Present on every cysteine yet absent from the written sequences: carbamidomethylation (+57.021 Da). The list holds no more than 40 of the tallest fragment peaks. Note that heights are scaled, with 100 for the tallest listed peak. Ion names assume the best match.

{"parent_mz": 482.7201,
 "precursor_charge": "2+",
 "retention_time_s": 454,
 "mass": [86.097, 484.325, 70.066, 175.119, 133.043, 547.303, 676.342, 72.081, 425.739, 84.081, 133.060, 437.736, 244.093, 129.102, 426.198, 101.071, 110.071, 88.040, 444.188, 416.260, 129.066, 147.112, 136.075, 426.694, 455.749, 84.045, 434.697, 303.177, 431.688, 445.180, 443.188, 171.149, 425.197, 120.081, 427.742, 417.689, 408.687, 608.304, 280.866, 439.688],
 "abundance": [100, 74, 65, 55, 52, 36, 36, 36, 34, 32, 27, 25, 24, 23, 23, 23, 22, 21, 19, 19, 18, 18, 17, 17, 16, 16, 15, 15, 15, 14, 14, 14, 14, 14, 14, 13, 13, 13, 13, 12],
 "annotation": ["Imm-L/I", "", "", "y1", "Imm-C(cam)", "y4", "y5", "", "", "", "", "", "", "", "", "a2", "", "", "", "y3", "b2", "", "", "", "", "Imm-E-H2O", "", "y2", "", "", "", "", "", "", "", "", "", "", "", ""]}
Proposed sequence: AGCEMLQR, probability 99%
Mods: only the fixed ones | Formula: C37H65N13O13S2 | Monoisotopic mass: 963.4266 Da | Precursor error: -1.0 ppm | Intensity explained: 36% | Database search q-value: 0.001 | From protein: Secernin-2 (Scrn2, Q8VCA8) | Residues: 248-255 | Observed mass: 963.426 Da | Order not shown by the fragments: A1-G2

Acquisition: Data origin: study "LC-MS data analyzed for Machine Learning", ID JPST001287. The sample material stems from Mus musculus. Experimental condition: strain: C57BL/6; material: liver; health: healthy adult male; extract: tryptic and Lys-C peptides. Proteolysis was carried out with trypsin. Instrument | Q Exactive.